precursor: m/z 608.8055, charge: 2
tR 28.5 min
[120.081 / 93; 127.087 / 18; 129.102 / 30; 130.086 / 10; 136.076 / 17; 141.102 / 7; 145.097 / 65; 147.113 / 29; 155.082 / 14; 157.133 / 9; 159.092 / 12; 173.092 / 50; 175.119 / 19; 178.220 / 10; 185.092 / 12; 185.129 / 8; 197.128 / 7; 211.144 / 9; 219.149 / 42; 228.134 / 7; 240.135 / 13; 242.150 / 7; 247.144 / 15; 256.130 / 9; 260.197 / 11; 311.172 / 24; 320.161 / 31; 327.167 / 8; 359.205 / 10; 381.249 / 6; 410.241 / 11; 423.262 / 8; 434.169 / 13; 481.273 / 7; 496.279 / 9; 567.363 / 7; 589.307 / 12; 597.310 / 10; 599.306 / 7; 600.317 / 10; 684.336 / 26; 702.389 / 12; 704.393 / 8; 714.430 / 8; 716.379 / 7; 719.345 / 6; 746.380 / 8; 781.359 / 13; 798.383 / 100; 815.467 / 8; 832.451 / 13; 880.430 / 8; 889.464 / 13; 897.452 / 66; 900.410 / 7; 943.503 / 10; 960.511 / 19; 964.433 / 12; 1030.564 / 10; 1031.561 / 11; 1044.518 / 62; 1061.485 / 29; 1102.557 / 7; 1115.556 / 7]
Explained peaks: 120.08 [imm(F)]; 129.10 [y1-H2O+]; 130.09 [y1-NH3+]; 136.08 [imm(Y)]; 145.10 [a2+]; 147.11 [y1+]; 155.08 [b2-H2O+]; 173.09 [b2+]; 219.15 [internal FV-CO]; 247.14 [internal FV]; 260.20 [y2+]; 320.16 [b3+]; 423.26 [y3+]; 597.31 [y4+]; 684.34 [y5+]; 781.36 [y6-NH3+]; 798.38 [y6+]; 880.43 [y7-NH3+]; 897.45 [y7+]; 1044.52 [y8+]; 1115.56 [y9+]
Shortlist:
* TAFVNSC[Propionamide]YIK [0.90]
Theoretical neutral mass: 1215.5958 Da
Error: +0.5 ppm
Backbone bonds with an ion: 9 of 9
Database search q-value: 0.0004
Protein match: Large ribosomal subunit protein mL44 (MRPL44, Q9H9J2)
Order not shown by the fragments: none

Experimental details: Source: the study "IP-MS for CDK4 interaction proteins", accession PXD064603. Sampled organism(s): Homo sapiens. Flag immunoprecipitation-mass spectrometry was used to find proteins that interact with CDK4, seeking deubiquitinases that control CDK4 stability. HEK-293T cells were transfected with Flag-tagged CDK4 or an empty Flag vector and the anti-Flag pull-downs were compared. The sample: strain: HEK-293T; material: cells; genotype: Flag empty vector; treatment: anti-Flag immunoprecipitation; time: 48 h after transfection; extract: Flag M2-agarose pull-down, SDS-PAGE. The protease used was trypsin. Spectra were acquired by HCD fragmentation; the instrument was Orbitrap Fusion Lumos.